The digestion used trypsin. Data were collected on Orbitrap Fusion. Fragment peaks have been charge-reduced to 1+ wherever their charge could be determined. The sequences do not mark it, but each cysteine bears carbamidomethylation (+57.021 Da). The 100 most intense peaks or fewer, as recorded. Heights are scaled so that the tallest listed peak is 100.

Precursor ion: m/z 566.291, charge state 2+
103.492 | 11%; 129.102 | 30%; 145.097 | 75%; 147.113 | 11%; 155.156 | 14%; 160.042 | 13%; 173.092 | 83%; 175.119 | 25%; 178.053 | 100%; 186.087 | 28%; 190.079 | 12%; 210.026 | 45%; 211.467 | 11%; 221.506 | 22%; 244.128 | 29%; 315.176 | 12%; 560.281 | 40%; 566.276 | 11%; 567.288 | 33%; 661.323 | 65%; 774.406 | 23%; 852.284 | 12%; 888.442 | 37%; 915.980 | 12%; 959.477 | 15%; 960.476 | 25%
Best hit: TAANLTEQQR (almost certain)
Formula: C45H78N16O18
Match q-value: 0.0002
Measured neutral mass: 1130.567 Da
Explained peaks:
ion	m/z
a2	145.097
b2	173.092
y1	175.119
internal AN	186.087
b3	244.128
y4	560.281
y5	661.323
y6	774.406
y7	888.442
y8	959.477